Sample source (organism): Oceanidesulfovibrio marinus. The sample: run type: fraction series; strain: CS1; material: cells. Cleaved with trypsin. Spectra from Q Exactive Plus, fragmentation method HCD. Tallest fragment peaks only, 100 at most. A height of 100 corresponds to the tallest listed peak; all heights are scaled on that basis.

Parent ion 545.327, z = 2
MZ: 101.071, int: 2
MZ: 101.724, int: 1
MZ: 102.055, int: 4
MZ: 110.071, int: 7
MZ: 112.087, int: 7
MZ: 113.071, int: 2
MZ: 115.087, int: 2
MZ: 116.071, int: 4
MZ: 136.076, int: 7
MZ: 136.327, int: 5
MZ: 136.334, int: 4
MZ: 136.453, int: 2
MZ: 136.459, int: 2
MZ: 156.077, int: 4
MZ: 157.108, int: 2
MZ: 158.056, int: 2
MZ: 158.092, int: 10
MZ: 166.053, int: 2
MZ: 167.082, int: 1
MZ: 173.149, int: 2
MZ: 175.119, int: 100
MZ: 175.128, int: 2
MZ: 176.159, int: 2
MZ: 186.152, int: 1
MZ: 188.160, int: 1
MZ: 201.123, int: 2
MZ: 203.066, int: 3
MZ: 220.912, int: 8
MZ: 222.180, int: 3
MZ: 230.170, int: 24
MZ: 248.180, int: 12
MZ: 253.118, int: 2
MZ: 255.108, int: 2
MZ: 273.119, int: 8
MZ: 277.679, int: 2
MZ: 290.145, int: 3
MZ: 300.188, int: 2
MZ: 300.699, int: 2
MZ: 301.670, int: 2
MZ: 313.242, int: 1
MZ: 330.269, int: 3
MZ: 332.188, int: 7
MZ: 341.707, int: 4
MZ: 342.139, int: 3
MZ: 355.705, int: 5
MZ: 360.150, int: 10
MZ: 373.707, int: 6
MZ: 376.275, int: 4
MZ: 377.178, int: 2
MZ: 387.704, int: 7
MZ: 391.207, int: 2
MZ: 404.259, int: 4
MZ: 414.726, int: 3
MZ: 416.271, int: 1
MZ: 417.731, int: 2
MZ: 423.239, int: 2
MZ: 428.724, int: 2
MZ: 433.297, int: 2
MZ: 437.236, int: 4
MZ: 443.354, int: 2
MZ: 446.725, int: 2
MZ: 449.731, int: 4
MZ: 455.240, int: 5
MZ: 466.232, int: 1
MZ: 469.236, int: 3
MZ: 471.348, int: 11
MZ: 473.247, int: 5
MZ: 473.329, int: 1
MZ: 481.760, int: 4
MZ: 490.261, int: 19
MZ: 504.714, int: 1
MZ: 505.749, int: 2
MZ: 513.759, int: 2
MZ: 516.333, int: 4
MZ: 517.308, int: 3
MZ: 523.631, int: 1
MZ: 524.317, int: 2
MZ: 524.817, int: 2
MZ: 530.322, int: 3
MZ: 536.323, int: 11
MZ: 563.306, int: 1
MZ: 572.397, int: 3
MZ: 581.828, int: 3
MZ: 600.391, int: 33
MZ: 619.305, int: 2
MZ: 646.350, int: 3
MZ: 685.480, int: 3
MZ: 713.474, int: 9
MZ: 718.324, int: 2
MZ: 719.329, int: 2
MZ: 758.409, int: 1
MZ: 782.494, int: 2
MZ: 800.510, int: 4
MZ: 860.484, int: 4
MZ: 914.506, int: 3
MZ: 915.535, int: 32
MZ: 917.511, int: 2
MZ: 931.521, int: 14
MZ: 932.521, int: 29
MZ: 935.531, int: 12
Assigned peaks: 102.055 imm(E) | 112.087 imm(R-NH3) | 157.108 y1-H2O | 158.092 y1-NH3 | 175.119 y1 | 201.123 IS internal | 203.066 SD internal | 230.170 whole tag | 273.119 y2-NH3 | 290.145 y2 | 330.269 a1 | 360.150 y3-NH3 | 377.178 y3 | 443.354 a2 | 471.348 b2 | 490.261 y4 | 536.323 precursor-H2O++ | 572.397 a3 | 600.391 b3 | 619.305 y5 | 685.480 a4 | 713.474 b4 | 782.494 b5-H2O | 800.510 b5 | 915.535 b6
Ranking:
#1 K[+229.1629]IEISDR (confidence 30%)
#2 [+229.1629]-KIEISDR (confidence 20%)
The doubt is over which residue is modified.
Observed mass: 1088.639 Da